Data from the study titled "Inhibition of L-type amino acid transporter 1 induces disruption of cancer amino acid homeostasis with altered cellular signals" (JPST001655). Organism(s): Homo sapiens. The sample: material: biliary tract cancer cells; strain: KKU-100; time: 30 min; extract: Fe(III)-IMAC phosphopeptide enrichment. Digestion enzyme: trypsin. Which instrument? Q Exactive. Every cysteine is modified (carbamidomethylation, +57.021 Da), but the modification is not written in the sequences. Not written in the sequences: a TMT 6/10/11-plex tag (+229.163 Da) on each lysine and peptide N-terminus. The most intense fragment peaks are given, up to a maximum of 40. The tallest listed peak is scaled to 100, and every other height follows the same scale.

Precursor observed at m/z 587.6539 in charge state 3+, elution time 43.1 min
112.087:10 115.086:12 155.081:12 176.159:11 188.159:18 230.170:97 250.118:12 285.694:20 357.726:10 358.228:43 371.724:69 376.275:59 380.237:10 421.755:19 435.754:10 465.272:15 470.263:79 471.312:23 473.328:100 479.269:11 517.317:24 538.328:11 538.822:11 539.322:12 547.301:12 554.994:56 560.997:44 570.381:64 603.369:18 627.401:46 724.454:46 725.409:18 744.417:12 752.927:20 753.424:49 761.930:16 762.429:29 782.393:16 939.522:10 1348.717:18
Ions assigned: 376.275 -> y1, 473.328 -> y2, 570.381 -> y3, 285.694 -> y3(2+), 627.401 -> y4, 724.454 -> y5, 358.228 -> b1, 471.312 -> b2, 371.724 -> b4(2+), 435.754 -> b5(2+), 539.322 -> y8-H3PO4(2+), 725.409 -> b4-NH3, 939.522 -> b6-H3PO4, 470.263 -> b6-H3PO4(2+), 547.301 -> b8-H3PO4(2+), 554.994 -> precursor-H3PO4(3+), 155.081 -> internal PG, 112.087 -> imm. R-NH3, 230.170 -> intact tag
Suggested sequence: QLDRQS[+79.9663]PGPPK [99%]
Mods: phosphorylation on S6
Elemental formula: C68[13C]8H128N19[15N]2O24P
Precursor mass error: +0.6 ppm
Explained intensity: 67%
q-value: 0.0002
Measured neutral mass: 1759.940 Da